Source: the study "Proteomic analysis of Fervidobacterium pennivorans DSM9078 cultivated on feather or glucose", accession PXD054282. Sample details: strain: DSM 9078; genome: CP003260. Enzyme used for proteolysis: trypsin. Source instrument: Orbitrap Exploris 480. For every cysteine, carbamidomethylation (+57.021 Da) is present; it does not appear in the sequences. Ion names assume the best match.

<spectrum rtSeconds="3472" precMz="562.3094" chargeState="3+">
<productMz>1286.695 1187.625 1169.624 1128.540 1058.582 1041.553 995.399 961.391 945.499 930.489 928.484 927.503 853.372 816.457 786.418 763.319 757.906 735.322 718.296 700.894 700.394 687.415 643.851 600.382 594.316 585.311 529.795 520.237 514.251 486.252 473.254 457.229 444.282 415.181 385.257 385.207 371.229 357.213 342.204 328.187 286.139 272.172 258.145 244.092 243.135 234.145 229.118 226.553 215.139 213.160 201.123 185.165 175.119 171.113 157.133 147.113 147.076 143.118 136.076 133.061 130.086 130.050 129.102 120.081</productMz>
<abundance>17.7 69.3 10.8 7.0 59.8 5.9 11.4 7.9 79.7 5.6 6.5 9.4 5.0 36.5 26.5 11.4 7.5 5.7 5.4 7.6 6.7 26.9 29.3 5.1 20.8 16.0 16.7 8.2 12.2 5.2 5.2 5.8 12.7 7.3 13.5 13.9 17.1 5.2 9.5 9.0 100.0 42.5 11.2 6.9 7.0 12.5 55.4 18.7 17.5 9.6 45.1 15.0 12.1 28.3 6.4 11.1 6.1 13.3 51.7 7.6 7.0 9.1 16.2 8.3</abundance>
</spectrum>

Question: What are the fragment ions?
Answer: 129.102 y1-H2O, 130.086 y1-NH3, 143.118 a2, 147.113 y1, 171.113 b2, 185.165 IV-CO internal, 201.123 LS internal, 213.160 IV internal, 215.139 EI-CO internal, 229.118 DI internal, 234.145 y2, 243.135 EI internal, 258.145 a3, 286.139 b3, 328.187 DIV internal, 342.204 IVE internal, 385.207 GDIV internal, 444.282 y4, 457.229 DIVE internal, 473.254 y8++, 529.795 y9++, 585.311 y10-H2O++, 594.316 y10++, 600.382 y5, 643.851 y11++, 687.415 y6, 700.394 y12++, 700.894 y12++ iso1, 757.906 y13++, 786.418 y14++, 816.457 y7, 945.499 y8, 1041.553 y9-NH3, 1058.582 y9, 1169.624 y10-H2O, 1187.625 y10, 1286.695 y11

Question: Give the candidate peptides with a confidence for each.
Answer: IGDIVEIEESRPLSK
Assignment confidence: 0.99